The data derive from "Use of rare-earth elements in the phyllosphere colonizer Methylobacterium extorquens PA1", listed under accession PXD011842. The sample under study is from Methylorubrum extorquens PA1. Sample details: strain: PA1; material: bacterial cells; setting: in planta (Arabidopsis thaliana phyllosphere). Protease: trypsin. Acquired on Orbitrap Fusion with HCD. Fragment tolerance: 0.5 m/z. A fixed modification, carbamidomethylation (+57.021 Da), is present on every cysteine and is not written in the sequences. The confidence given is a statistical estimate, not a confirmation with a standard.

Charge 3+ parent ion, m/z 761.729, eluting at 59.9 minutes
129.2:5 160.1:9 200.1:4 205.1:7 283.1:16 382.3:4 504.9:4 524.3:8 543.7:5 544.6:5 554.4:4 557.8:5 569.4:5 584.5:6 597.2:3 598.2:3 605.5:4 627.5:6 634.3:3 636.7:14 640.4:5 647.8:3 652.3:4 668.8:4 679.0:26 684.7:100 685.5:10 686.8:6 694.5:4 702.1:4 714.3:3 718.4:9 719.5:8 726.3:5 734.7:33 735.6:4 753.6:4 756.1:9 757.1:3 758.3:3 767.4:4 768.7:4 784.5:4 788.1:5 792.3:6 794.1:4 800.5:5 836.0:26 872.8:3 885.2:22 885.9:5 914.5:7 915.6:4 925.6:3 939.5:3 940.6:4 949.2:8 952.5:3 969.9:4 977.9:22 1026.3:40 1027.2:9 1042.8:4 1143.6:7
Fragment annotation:
| m/z | ion |
|---|---|
| 524.3 | y4 |
| 767.4 | y6 |
| 914.5 | y7 |
| 1143.6 | y9 |
| 636.7 | y10(2+) |
| 734.7 | y12(2+) |
| 885.2 | y15(2+) |
| 977.9 | y17(2+) |
| 1026.3 | y18(2+) |
| 684.7 | y18(3+) |
| 718.4 | y19(3+) |
| 205.1 | a2 |
| 949.2 | y16(2+) or b17(2+) |
| 756.1 | precursor-H2O(3+) |
| 915.6 | y7 M+1 |
Best match: MTPGQVSDPVKTQFGWHVLR 0.98
PTMs: none
Chemical formula: C103H159N29O28S
Explained intensity: 51%
Neutral mass: 2282.165 Da